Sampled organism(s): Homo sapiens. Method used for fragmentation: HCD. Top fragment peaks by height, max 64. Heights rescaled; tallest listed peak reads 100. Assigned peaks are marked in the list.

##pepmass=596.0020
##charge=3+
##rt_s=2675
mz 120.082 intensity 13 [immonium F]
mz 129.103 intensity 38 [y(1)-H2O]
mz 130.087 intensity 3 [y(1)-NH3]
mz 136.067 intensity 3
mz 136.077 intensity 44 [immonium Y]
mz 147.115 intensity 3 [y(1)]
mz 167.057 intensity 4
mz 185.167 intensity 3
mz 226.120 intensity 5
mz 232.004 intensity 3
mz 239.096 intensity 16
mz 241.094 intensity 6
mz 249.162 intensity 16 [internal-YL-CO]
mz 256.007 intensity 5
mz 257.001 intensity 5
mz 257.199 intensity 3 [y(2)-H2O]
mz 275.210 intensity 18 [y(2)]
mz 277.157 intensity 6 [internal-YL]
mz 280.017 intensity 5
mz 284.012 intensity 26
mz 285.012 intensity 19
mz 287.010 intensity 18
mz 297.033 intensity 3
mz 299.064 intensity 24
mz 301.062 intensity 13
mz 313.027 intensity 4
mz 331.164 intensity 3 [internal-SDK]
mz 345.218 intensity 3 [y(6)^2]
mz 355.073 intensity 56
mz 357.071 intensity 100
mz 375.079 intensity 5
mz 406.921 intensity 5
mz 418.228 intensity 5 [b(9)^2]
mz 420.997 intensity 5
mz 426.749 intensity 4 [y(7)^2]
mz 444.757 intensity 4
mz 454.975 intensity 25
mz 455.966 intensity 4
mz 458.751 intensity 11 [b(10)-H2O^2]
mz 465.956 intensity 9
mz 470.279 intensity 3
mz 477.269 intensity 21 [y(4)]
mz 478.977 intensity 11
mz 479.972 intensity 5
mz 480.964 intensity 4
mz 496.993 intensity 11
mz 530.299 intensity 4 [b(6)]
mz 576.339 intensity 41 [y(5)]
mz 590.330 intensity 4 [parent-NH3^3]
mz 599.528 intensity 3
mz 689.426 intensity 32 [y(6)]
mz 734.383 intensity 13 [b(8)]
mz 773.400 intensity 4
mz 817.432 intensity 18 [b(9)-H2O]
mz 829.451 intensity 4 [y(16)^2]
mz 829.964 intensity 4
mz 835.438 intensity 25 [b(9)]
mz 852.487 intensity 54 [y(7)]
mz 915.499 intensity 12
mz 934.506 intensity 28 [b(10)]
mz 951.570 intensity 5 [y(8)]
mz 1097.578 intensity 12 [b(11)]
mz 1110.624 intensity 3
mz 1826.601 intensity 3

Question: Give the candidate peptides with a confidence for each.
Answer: KLGSGSFGTVYLVSDKK
Chance of being right: 99%

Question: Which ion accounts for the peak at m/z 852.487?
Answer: What appears at m/z 852.487 is y(7), namely the last 7 residues (YLVSDKK), charge 1+.

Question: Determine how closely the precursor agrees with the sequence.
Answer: Referenced to the computed m/z of 595.9964, the error is +9.5 ppm.

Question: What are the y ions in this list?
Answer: y1, y2, y4, y5, y6, y7, y8 and y16.

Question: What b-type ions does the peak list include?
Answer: b6, b8, b9, b10 and b11.